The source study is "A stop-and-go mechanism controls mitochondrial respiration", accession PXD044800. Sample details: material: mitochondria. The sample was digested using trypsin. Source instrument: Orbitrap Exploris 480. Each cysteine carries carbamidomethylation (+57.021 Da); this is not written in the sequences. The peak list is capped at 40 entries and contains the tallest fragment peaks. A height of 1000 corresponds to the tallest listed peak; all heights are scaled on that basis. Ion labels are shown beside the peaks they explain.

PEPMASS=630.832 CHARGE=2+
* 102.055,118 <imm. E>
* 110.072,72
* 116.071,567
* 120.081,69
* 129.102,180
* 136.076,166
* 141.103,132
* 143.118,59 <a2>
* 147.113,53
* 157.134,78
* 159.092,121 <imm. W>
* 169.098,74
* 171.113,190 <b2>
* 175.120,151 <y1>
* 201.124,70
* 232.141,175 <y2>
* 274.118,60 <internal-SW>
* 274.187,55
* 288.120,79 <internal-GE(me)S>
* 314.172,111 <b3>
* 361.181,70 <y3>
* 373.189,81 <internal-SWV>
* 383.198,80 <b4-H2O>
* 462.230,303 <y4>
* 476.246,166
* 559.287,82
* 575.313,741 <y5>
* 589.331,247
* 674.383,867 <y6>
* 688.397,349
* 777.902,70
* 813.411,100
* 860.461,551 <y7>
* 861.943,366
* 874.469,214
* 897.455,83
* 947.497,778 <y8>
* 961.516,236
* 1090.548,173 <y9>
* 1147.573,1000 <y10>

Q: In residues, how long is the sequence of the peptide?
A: Its length is 11 residues.

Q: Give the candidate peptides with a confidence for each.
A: IGE(me)SWVITEGR (prob. 90%)

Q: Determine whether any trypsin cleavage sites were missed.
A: Count: 0.

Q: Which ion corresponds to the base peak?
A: The signal at m/z 1147.573 is annotated y10: the last 10 residues (GESWVITEGR), charge 1+.

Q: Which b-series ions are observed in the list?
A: b2 and b3.

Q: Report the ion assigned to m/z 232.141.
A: At m/z 232.141: y2, corresponding to the last 2 residues (GR), charge 1+.